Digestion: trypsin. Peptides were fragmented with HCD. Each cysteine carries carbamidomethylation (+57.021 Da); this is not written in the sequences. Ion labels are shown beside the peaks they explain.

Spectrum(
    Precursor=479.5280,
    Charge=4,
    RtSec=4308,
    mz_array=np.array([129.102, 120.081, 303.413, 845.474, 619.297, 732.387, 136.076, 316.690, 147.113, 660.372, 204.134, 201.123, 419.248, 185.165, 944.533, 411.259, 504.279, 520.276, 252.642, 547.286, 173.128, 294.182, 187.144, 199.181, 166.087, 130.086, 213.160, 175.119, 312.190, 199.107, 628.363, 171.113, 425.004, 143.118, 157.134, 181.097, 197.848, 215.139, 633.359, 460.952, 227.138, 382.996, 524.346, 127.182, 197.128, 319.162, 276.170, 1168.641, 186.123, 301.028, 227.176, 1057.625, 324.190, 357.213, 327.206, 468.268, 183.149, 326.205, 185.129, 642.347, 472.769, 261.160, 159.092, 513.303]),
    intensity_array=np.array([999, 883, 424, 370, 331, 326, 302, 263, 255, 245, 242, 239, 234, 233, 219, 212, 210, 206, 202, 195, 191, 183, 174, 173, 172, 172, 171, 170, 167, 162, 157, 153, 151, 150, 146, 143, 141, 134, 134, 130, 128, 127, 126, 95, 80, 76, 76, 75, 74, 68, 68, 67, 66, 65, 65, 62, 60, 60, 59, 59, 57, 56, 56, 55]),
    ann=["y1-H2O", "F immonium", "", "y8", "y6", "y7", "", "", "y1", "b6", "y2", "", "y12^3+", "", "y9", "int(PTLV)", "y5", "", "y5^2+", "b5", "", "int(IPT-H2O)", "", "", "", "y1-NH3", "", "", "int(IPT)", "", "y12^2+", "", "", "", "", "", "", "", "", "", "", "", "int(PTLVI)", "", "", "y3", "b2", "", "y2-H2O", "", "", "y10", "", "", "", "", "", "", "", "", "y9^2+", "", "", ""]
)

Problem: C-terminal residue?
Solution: K, that is, lysine.

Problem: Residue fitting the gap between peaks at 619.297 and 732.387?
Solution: Difference 113.090, in line with leucine or isoleucine (L/I) (residue mass 113.084).

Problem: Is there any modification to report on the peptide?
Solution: No modifications to list.

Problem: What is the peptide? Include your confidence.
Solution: FKVDGIPTLVILDGKDGK
Reliability: very strong, 99%

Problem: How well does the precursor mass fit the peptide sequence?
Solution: The expected m/z is 479.5279, making the error +0.1 ppm.

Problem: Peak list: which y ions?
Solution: y1, y2, y3, y5, y6, y7, y8, y9, y10 and y12.

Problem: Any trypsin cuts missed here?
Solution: 2, located after K2 and K15.